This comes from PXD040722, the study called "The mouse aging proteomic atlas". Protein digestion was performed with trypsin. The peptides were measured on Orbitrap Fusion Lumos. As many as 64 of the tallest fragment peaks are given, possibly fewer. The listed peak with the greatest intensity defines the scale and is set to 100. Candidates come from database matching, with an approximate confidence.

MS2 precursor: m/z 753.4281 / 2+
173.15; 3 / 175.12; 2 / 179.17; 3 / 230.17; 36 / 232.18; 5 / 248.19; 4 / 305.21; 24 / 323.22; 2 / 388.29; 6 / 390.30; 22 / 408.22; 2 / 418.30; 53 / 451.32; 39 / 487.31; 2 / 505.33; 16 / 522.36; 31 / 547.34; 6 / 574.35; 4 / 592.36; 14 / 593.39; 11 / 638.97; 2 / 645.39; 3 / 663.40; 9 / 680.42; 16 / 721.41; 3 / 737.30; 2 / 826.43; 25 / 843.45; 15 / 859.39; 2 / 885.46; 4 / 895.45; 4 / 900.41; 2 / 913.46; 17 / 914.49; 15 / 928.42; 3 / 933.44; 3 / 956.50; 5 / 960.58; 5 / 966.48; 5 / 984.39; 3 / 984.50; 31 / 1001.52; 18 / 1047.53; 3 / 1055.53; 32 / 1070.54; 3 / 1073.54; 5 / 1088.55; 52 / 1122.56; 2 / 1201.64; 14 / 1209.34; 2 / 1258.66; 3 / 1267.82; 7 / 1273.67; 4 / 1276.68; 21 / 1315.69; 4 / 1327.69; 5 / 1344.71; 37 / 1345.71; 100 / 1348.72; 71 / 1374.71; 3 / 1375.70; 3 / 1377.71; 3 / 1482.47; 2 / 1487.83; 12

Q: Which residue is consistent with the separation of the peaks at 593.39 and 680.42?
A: Gap of 87.03 observed, consistent with residue mass 87.03 for serine (S).

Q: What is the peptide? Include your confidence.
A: [+304.2071]-LSSAM[+31.9898]SAAK[+304.2071]
Confidence: strong
Next best: -

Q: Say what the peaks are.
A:
| m/z | ion |
|---|---|
| 418.30 | b1 |
| 1088.55 | y8 |
| 451.32 | y1 |
| 1055.53 | b8 |
| 984.50 | b7 |
| 522.36 | y2 |
| 826.43 | b5 |
| 305.21 | cleaved tag |
| 390.30 | a1 |
| 1001.52 | y7 |
| 913.46 | b6 |
| 505.33 | b2 |
| 680.42 | y4 |
| 914.49 | y6 |
| 843.45 | y5 |
| 592.36 | b3 |
| 593.39 | y3 |
| 663.40 | b4 |
| 956.50 | a7 |
| 966.48 | b7-H2O |
| 895.45 | b6-H2O |
| 885.46 | a6 |
| 574.35 | b3-H2O |
| 1070.54 | y8-H2O |
| 645.39 | b4-H2O |
| 487.31 | b2-H2O |

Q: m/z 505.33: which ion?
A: Identity of m/z 505.33: b2 - the first 2 residues (LS), charge 1+.

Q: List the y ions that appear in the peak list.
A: y1, y2, y3, y4, y5, y6, y7 and y8.

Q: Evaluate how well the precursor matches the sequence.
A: The error is 0.0 ppm relative to the theoretical m/z of 753.4281.